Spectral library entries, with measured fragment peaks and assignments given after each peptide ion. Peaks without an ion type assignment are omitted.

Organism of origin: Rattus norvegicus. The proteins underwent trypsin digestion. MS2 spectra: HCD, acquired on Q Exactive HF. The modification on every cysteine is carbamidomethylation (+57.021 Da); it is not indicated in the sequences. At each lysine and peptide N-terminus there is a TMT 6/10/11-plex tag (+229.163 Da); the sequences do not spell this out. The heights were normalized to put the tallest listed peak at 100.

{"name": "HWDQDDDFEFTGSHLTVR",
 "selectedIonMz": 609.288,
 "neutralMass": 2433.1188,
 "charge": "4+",
 "ions": [[1141.485, 10, "b7"], [1017.545, 26, "y9"], [870.481, 33, "y8"], [769.434, 36, "y7"], [751.429, 15, "y7-H2O"], [712.423, 10, "y6"], [668.336, 34, "b3"], [625.382, 18, "y5"], [571.241, 29, "b7^2"], [562.731, 14, "b7-NH3^2"], [553.308, 14, "b2"], [513.726, 12, "b6^2"], [509.273, 14, "y9^2"], [488.317, 19, "y4"], [456.219, 10, "b5^2"], [435.743, 15, "y8^2"], [398.700, 12, "b4^2"], [375.233, 21, "y3"], [367.229, 60, "b1"], [334.672, 45, "b3^2"], [277.120, 12, "internal-FE"], [249.123, 10, "internal-FT"], [230.171, 48, "intact tag"], [175.119, 36, "y1"], [159.092, 44, "imm(W)"], [120.081, 92, "imm(F)"], [110.072, 100, "imm(H)"], [102.056, 21, "imm(E)"], [101.072, 15, "imm(Q)"]]}
Probability correct: 99%